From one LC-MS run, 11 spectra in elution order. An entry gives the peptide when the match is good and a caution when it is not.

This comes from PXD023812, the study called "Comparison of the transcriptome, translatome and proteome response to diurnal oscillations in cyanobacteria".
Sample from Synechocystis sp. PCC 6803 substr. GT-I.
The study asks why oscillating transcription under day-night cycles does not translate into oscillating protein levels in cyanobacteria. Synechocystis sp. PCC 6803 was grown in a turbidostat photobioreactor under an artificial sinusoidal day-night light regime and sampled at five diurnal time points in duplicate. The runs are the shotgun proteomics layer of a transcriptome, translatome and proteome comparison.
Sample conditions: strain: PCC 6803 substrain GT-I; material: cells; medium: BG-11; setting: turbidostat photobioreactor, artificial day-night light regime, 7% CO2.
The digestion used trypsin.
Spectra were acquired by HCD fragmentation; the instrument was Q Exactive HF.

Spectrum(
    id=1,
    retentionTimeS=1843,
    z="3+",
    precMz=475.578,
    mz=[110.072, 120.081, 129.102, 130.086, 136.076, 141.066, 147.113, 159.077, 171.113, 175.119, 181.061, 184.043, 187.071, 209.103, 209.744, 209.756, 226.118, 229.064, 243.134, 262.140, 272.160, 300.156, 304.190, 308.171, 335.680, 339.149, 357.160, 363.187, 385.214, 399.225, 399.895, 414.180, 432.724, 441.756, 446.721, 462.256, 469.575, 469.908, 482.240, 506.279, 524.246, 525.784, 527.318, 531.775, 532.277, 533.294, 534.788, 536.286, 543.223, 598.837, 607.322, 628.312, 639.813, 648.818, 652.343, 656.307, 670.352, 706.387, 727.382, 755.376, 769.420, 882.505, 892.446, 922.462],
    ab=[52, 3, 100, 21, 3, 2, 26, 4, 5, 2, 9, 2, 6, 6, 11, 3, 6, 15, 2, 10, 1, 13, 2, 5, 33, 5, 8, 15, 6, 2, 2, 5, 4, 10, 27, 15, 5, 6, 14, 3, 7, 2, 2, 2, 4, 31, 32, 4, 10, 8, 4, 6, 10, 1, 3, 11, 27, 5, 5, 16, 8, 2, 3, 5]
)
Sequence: MN(-17.03)KGELVHAVTDK (moderate, 70%)
Precursor neutral mass: 1423.712 Da
Matched peaks: {"110.07": "imm H", "129.10": "y1-H2O", "130.09": "y1-NH3", "147.11": "y1", "159.08": "int. GE-CO", "171.11": "int. AV", "187.07": "int. GE", "209.10": "int. HA", "226.12": "int. N(-17.03)K", "229.06": "b2", "243.13": "int. EL", "262.14": "y2", "272.16": "int. AVT", "300.16": "int. GEL", "308.17": "int. VHA", "335.68": "y6^2", "339.15": "b3-H2O", "357.16": "b3", "363.19": "y3", "385.21": "y7^2", "399.23": "int. GELV", "414.18": "b4", "441.76": "y8^2", "446.72": "b8^2", "462.26": "y4", "469.58": "p-H2O^3", "469.91": "p-NH3^3", "482.24": "b9^2", "506.28": "y9^2", "525.78": "y10-H2O^2", "531.78": "b10^2", "533.29": "y5", "534.79": "y10^2", "543.22": "b5", "598.84": "y11^2", "628.31": "a6", "639.81": "b12^2", "652.34": "y6-H2O", "656.31": "b6", "670.35": "y6", "727.38": "a7", "755.38": "b7", "769.42": "y7", "882.51": "y8"}

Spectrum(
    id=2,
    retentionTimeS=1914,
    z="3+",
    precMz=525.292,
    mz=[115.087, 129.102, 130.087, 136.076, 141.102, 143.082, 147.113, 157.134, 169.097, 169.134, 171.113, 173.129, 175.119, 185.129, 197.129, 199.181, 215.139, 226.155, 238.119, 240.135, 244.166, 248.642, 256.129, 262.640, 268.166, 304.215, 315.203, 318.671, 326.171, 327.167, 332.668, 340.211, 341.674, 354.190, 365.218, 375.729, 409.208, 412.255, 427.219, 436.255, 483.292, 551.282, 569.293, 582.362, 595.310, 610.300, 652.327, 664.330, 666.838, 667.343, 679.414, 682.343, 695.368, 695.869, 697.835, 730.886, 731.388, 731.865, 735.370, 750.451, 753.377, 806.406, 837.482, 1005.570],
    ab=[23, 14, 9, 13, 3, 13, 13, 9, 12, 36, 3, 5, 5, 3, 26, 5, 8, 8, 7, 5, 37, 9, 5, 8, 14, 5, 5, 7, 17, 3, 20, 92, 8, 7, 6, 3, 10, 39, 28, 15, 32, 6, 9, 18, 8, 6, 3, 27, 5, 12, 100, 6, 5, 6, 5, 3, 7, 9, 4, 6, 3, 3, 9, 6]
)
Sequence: AAPVETPASAPVAPAPK (very high, 99%)
Theoretical neutral mass: 1572.8512 Da
Matched intensity: 74%
Organism: Synechocystis sp.
Precursor neutral mass: 1572.854 Da
Specificity: one end was not made by the enzyme
Order taken from the database: V4-T6, P7-A8
Matched peaks: {"115.09": "a2", "129.10": "y1-H2O", "130.09": "y1-NH3", "141.10": "int. AP-CO", "143.08": "b2", "147.11": "y1", "169.10": "int. AP", "169.13": "int. PV-CO", "171.11": "int. VA", "197.13": "int. PV", "226.16": "y2-H2O", "238.12": "int. PAS-H2O", "240.14": "b3", "244.17": "y2", "256.13": "int. PAS", "268.17": "int. APV", "315.20": "y3", "326.17": "int. PVE", "327.17": "int. PASA", "340.21": "y7^2", "365.22": "int. PVAP", "375.73": "y8^2", "412.26": "y4", "427.22": "int. PVET", "436.26": "int. PVAPA", "483.29": "y5", "551.28": "b6-H2O", "569.29": "b6", "582.36": "y6", "595.31": "int. PVETPA", "679.41": "y7", "750.45": "y8", "806.41": "b9-H2O", "837.48": "y9", "1005.57": "y11"}

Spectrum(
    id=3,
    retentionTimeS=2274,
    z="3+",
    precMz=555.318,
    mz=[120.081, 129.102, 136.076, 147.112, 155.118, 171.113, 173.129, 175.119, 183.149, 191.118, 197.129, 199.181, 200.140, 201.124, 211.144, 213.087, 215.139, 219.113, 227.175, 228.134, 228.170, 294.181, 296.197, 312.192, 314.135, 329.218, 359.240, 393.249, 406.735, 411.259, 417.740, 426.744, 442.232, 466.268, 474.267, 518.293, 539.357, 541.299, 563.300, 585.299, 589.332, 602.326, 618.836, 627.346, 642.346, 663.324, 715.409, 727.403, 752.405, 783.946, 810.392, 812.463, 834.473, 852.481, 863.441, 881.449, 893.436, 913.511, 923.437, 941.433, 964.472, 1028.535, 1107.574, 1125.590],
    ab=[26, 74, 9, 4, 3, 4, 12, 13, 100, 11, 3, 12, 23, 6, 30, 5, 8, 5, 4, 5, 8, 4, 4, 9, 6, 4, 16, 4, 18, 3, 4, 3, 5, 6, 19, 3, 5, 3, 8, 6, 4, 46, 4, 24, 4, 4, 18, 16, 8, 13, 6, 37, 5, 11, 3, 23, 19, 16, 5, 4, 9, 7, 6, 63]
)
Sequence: PITVKPDTPLQDAIR (very high, 99%)
Theoretical neutral mass: 1662.9305 Da
Matched intensity: 67%
Organism: Synechocystis sp.
Precursor neutral mass: 1662.932 Da
Specificity: one end was not made by the enzyme
Order taken from the database: A13-I14
Matched peaks: {"173.13": "int. TV-CO", "175.12": "y1", "183.15": "a2", "197.13": "int. IT-H2O", "201.12": "int. TV", "211.14": "b2", "213.09": "int. PD", "215.14": "int. IT", "228.17": "int. VK", "294.18": "b3-H2O", "312.19": "b3", "314.14": "int. PDT", "329.22": "int. TVK", "359.24": "y3", "393.25": "b4-H2O", "406.74": "y7^2", "411.26": "b4", "417.74": "b8-H2O^2", "426.74": "b8^2", "442.23": "int. KPDT", "466.27": "b9-H2O^2", "474.27": "y4", "539.36": "b5", "563.30": "y10^2", "585.30": "y5-NH3", "602.33": "y5", "618.84": "y11-NH3^2", "627.35": "y11^2", "715.41": "y6", "727.40": "y13^2", "783.95": "y14^2", "812.46": "y7", "834.47": "b8-H2O", "852.48": "b8", "913.51": "y8", "1028.54": "y9", "1107.57": "y10-H2O", "1125.59": "y10"}

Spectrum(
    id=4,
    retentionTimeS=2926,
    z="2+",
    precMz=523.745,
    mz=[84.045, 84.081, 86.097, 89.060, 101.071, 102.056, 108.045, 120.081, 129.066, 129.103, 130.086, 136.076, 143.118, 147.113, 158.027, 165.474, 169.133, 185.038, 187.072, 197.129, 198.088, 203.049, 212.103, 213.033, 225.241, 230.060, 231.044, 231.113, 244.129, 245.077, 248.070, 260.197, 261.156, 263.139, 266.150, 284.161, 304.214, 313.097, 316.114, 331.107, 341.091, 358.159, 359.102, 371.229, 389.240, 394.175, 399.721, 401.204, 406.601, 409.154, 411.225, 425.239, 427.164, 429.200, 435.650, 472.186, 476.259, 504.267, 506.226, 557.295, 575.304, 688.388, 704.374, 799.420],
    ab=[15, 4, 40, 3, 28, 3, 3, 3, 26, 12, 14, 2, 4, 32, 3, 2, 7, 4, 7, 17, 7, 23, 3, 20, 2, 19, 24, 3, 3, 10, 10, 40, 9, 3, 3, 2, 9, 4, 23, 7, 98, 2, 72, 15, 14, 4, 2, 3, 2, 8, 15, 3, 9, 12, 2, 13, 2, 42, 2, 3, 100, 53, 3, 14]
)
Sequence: C(+57.02)SQ(-17.03)LADELK (moderate, 75%)
Precursor neutral mass: 1045.475 Da
Matched peaks: {"84.05": "imm E-H2O", "84.08": "imm K-NH3", "86.10": "imm L/I", "102.06": "imm E", "129.10": "y1-H2O", "130.09": "y1-NH3", "147.11": "y1", "187.07": "int. AD", "230.06": "b2-H2O", "245.08": "int. DE", "248.07": "b2", "260.20": "y2", "316.11": "int. ADE", "331.11": "a3", "341.09": "b3-H2O", "358.16": "int. DEL", "359.10": "b3", "371.23": "y3-H2O", "389.24": "y3", "429.20": "int. LADE", "472.19": "b4", "504.27": "y4", "557.30": "y5-H2O", "575.30": "y5", "688.39": "y6", "799.42": "y7"}

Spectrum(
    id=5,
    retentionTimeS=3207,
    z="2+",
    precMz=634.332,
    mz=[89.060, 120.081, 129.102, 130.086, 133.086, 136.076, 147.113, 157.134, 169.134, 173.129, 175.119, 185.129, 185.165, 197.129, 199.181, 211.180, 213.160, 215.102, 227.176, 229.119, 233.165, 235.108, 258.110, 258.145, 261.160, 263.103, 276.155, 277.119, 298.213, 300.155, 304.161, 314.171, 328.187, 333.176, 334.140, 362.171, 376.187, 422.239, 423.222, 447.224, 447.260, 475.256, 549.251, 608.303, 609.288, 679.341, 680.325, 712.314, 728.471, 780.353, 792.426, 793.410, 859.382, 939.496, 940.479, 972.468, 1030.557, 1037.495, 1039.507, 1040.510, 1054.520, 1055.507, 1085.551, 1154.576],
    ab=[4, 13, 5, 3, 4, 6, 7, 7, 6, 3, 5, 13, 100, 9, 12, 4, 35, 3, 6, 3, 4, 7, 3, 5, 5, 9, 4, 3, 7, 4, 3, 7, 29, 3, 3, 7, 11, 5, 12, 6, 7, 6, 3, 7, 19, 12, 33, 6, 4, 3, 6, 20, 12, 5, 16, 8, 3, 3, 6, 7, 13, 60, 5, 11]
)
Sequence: IVDFLAGEFQ(+0.98)K (very high, 99%)
Theoretical neutral mass: 1266.6496 Da
Matched intensity: 71%
Organism: Synechocystis sp.
Precursor neutral mass: 1266.649 Da
Order taken from the database: G7-E8
Matched peaks: {"120.08": "imm F", "129.10": "y1-H2O", "130.09": "y1-NH3", "147.11": "y1", "157.13": "int. LA-CO", "185.13": "int. LA", "185.17": "a2", "213.16": "b2", "215.10": "int. VD", "233.17": "int. FL-CO", "235.11": "int. DF-CO", "258.11": "int. AGE", "258.15": "y2-H2O", "261.16": "int. FL", "263.10": "int. DF", "276.16": "y2", "277.12": "int. EF", "328.19": "b3", "334.14": "int. GEF", "362.17": "int. VDF", "376.19": "int. DFL", "423.22": "y3", "447.22": "int. DFLA", "447.26": "a4", "475.26": "b4", "609.29": "y5", "680.33": "y6", "793.41": "y7", "940.48": "y8", "1037.50": "y9-H2O", "1055.51": "y9", "1154.58": "y10"}

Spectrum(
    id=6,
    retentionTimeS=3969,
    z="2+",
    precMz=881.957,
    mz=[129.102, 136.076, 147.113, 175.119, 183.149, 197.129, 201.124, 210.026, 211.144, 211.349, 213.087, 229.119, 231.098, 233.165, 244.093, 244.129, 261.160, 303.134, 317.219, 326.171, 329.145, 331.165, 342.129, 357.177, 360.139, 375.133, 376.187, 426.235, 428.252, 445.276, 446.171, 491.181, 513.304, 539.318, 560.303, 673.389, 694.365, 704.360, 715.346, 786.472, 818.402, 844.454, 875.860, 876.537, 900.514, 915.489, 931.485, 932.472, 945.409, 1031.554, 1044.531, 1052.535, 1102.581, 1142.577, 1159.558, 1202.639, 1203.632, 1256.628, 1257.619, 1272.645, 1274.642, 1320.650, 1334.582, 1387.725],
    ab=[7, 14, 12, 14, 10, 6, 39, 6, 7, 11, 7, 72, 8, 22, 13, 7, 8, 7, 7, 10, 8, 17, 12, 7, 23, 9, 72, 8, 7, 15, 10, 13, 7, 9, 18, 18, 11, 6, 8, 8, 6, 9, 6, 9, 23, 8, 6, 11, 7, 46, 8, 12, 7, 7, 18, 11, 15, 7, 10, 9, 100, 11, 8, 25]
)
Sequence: DLFIN(+0.98)QMNLLDQAVK (high, 90%); else DLFINQ(+0.98)MNLLDQAVK (very low, 10%)
Too few site-determining ions to place the modification firmly.
Theoretical neutral mass: 1761.8971 Da
Matched intensity: 59%
Organism: Synechocystis sp.
Precursor neutral mass: 1761.899 Da
Order taken from the database: D1-L2, N5-Q6, A13-V14
Matched peaks (best match): {"129.10": "y1-H2O", "147.11": "y1", "201.12": "a2", "229.12": "b2", "233.17": "int. LF-CO", "244.09": "int. N(+0.98)Q", "261.16": "int. LF", "317.22": "y3", "357.18": "int. IN(+0.98)Q", "375.13": "int. N(+0.98)QM", "376.19": "b3", "428.25": "y4-NH3", "445.28": "y4", "560.30": "y5", "673.39": "y6", "694.37": "y12^2", "786.47": "y7", "900.51": "y8", "1031.55": "y9", "1142.58": "y10-NH3", "1256.63": "y11-H2O", "1257.62": "y11-NH3", "1274.64": "y11", "1387.73": "y12"}

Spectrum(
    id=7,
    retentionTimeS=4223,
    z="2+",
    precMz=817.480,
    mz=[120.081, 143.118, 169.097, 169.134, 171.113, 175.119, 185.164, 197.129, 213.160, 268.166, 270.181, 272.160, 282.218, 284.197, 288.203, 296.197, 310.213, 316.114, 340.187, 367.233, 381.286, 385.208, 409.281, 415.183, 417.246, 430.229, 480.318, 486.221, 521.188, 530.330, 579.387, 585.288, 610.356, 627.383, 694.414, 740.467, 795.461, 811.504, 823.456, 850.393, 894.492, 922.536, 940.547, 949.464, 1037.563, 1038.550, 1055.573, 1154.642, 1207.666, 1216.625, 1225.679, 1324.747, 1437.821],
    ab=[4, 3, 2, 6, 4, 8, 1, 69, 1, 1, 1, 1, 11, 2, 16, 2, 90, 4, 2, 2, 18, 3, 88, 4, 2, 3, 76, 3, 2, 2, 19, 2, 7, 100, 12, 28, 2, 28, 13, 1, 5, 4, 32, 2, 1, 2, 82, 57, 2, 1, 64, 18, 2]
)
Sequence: (+26.02)-LGIVAVDEAIPLELR (high, 90%)
Theoretical neutral mass: 1632.9451 Da
Matched intensity: 97%
Organism: Synechocystis sp.
Precursor neutral mass: 1632.945 Da
Order taken from the database: L1-G2
Matched peaks: {"143.12": "int. GI-CO", "169.13": "a2", "171.11": "int. GI", "175.12": "y1", "185.16": "int. IV-CO", "197.13": "b2", "213.16": "int. IV", "270.18": "int. GIV", "282.22": "a3", "284.20": "int. IVA", "288.20": "y2", "310.21": "b3", "316.11": "int. DEA", "340.19": "int. PLE", "381.29": "a4", "385.21": "int. VAVD", "409.28": "b4", "415.18": "int. AVDE", "417.25": "y3", "480.32": "b5", "530.33": "y4", "579.39": "b6", "610.36": "y5-NH3", "627.38": "y5", "694.41": "b7", "740.47": "y6", "795.46": "a8", "811.50": "y7", "823.46": "b8", "894.49": "b9", "922.54": "y8-H2O", "940.55": "y8", "1037.56": "y9-H2O", "1038.55": "y9-NH3", "1055.57": "y9", "1154.64": "y10", "1207.67": "y11-H2O", "1225.68": "y11", "1324.75": "y12", "1437.82": "y13"}

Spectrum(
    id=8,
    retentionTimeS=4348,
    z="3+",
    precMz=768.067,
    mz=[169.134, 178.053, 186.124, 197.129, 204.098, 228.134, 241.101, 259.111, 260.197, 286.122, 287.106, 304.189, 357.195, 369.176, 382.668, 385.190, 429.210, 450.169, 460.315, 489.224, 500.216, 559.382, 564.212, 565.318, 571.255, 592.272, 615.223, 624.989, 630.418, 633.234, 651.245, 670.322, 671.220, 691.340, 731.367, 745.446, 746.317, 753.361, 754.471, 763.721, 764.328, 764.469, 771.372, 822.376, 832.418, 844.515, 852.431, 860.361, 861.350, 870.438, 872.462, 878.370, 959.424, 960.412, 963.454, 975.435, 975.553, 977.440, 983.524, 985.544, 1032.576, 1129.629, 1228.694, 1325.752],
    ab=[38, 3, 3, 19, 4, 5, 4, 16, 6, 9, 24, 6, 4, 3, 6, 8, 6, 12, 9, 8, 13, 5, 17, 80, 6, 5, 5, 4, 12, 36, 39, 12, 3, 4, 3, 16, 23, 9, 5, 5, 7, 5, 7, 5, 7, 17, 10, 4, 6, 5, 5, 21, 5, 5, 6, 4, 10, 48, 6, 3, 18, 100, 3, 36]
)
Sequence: (+26.02)-EMYNSLNVPVPGMVDAVTVLK (high, 90%)
Theoretical neutral mass: 2301.1749 Da
Matched intensity: 81%
Organism: Synechocystis sp.
Precursor neutral mass: 2301.179 Da
Order taken from the database: E1-M2, T18-V19, L20-K21
Matched peaks: {"169.13": "int. VP-CO", "197.13": "int. VP", "228.13": "int. LN", "259.11": "a2", "260.20": "y2", "286.12": "int. PGM", "287.11": "b2", "385.19": "int. VPGM", "429.21": "int. NSLN", "450.17": "b3", "460.32": "y4", "500.22": "int. PGMVD", "559.38": "y5", "564.21": "b4", "565.32": "y11^2", "571.26": "int. PGMVDA", "630.42": "y6", "633.23": "b5-H2O", "651.25": "b5", "745.45": "y7", "746.32": "b6-H2O", "764.33": "b6", "844.52": "y8", "860.36": "b7-H2O", "861.35": "b7-NH3", "878.37": "b7", "959.42": "b8-H2O", "960.41": "b8-NH3", "975.55": "y9", "977.44": "b8", "1032.58": "y10", "1129.63": "y11", "1228.69": "y12", "1325.75": "y13"}

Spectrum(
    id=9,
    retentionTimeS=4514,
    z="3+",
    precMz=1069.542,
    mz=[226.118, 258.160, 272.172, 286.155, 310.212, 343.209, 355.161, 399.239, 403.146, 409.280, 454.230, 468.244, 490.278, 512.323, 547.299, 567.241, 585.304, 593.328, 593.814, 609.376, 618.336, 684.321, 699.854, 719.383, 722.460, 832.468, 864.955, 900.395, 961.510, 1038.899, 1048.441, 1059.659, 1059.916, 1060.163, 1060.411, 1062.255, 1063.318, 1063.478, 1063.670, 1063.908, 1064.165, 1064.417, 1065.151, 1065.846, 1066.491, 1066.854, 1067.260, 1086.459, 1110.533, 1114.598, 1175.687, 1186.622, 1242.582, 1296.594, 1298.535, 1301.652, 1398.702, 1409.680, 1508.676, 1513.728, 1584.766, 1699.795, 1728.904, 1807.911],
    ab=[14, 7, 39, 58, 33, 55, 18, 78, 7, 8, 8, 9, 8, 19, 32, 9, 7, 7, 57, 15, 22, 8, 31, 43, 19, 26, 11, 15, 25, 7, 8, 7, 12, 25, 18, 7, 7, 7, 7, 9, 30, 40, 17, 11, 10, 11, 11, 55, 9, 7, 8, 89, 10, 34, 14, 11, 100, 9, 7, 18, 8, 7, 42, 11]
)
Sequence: VWLLPLPGDLATETDADPDPQELTAGFAPR via the M+1 peak (very high, 99%)
Theoretical neutral mass: 3204.5979 Da
Matched intensity: 64%
Organism: Synechocystis sp.
Precursor neutral mass: 3205.604 Da (M+1 peak)
Order taken from the database: V1-W2, P7-A11, T12-T14, P20-Q21, P29-R30
Matched peaks: {"226.12": "int. PQ", "258.16": "a2", "272.17": "y2", "286.16": "b2", "343.21": "y3", "355.16": "int. PQE", "399.24": "b3", "403.15": "int. TDAD", "454.23": "int. PGDLA", "468.24": "int. PQEL", "490.28": "y4", "512.32": "b4", "547.30": "y5", "567.24": "int. PDPQE", "585.30": "y11-NH3^2", "593.33": "int. PLPGDL", "593.81": "y11^2", "609.38": "b5", "618.34": "y6", "699.85": "y13^2", "719.38": "y7", "722.46": "b6", "832.47": "y8", "961.51": "y9", "1175.69": "b11", "1186.62": "y11", "1242.58": "y24^2", "1301.65": "y12", "1398.70": "y13", "1513.73": "y14", "1584.77": "y15", "1699.80": "y16", "1807.91": "b17"}

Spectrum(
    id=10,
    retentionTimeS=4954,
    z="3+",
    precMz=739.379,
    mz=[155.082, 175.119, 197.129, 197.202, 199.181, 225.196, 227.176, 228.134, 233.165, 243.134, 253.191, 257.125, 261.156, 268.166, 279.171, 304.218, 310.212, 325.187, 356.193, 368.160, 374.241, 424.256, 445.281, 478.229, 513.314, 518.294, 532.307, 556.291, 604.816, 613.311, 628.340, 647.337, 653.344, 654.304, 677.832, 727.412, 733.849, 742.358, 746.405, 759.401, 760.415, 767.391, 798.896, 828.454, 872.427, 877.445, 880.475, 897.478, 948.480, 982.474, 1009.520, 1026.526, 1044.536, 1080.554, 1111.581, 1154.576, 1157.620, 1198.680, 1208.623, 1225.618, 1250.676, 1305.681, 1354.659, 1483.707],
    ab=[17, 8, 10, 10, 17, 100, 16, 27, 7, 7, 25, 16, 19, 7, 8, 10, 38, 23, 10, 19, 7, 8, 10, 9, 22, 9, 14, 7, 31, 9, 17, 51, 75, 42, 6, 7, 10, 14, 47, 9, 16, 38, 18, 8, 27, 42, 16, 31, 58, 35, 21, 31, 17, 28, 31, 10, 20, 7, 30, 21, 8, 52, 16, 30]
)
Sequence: (+26.02)-ILGYFIEEAQEHLETLER (moderate, 75%)
Precursor neutral mass: 2215.115 Da
Matched peaks: {"175.12": "y1", "225.20": "a2", "243.13": "int. IE", "253.19": "b2", "310.21": "b3", "368.16": "int. GYF", "518.29": "y4", "613.31": "y10^2", "647.34": "y5", "677.83": "y11^2", "733.85": "y12-NH3^2", "742.36": "y12^2", "760.42": "y6", "798.90": "y13^2", "872.43": "y14^2", "897.48": "y7", "948.48": "b16-NH3^2", "982.47": "y16^2", "1026.53": "y8", "1044.54": "b9-H2O", "1154.58": "y9", "1225.62": "y10", "1354.66": "y11", "1483.71": "y12"}

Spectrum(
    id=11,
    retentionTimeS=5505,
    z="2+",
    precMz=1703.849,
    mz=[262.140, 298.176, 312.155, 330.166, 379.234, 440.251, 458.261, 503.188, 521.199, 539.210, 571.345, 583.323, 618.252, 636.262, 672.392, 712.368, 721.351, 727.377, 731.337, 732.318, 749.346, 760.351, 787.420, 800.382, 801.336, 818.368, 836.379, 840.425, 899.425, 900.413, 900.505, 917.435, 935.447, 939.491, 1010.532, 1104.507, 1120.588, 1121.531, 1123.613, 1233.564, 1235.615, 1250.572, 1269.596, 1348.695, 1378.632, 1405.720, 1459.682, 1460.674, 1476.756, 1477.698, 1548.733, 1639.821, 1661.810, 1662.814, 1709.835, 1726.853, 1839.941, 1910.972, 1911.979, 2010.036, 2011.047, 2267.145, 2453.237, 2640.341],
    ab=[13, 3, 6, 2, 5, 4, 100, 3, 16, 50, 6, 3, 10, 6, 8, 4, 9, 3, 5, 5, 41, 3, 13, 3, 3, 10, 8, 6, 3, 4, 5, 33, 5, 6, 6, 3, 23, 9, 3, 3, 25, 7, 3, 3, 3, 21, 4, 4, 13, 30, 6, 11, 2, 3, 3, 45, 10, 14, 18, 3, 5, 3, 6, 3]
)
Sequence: QPENSPLSVWEQVAISYAGLN(+0.98)GYIDTIPVDK via the M+2 peak (high, 90%)
Theoretical neutral mass: 3403.6824 Da
Matched intensity: 78%
Organism: Synechocystis sp.
Precursor neutral mass: 3405.683 Da (M+2 peak)
Order taken from the database: Q1-V9, E11-Q12, G22-Y23, P28-V29, D30-K31
Matched peaks: {"262.14": "y2", "298.18": "int. SPL", "312.16": "int. PVD", "330.17": "int. IDT", "440.25": "y4-H2O", "458.26": "y4", "539.21": "b5-NH3", "571.35": "y5", "583.32": "int. PLSVW", "636.26": "b6-NH3", "672.39": "y6", "712.37": "int. PLSVWE", "749.35": "b7-NH3", "787.42": "y7", "836.38": "b8-NH3", "900.51": "y8", "935.45": "b9-NH3", "1120.59": "y10", "1121.53": "b10-NH3", "1235.62": "y11", "1250.57": "b11-NH3", "1348.70": "y12", "1378.63": "b12-NH3", "1405.72": "y13", "1476.76": "y14", "1477.70": "b13-NH3", "1548.73": "b14-NH3", "1639.82": "y15", "1661.81": "b15-NH3", "1662.81": "b15-NH3 13C", "1709.84": "y16-NH3", "1726.85": "y16", "1839.94": "y17", "1910.97": "y18", "1911.98": "y18 13C", "2010.04": "y19", "2011.05": "y19 13C", "2267.15": "y21", "2453.24": "y22"}